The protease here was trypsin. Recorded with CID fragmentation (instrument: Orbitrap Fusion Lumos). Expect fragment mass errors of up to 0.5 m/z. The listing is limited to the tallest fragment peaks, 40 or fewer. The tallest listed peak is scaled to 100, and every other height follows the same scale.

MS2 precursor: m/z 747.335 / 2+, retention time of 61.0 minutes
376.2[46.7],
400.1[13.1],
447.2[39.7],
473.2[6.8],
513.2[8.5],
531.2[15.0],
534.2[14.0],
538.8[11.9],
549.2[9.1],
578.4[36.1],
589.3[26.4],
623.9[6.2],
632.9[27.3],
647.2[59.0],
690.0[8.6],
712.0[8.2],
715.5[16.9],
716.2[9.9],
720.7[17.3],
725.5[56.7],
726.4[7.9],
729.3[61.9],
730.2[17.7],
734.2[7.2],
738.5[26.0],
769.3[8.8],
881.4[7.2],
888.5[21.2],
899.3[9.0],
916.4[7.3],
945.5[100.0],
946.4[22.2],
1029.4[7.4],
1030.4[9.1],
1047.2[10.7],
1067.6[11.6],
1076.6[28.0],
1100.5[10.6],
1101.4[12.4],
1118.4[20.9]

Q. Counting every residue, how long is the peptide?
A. Residue count: 11.

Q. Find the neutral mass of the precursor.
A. 1492.655 Da, where the mass equals 2 times (m/z − 1.00728).

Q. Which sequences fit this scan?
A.
1. DNSTMGYM[+15.9949]MAK[+229.1629] (confident, 99%)

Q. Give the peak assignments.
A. 376.2: y1, 400.1: b4-18, 447.2: y2, 473.2: y6^2, 531.2: b5-18, 538.8: y7^2, 549.2: b5, 578.4: y3, 589.3: y8^2 or b6-17, 623.9: y9-18^2, 632.9: y9^2, 690.0: y10^2, 725.5: y4, 726.4: y4 13C, 738.5: parent-18^2, 769.3: b7, 888.5: y5, 899.3: b8-17, 916.4: b8, 945.5: y6, 946.4: y6 13C, 1029.4: b9-18, 1030.4: b9-17, 1047.2: b9, 1076.6: y7, 1101.4: b10-17, 1118.4: b10

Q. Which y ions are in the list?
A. y1, y2, y3, y4, y5, y6, y7, y9 and y10.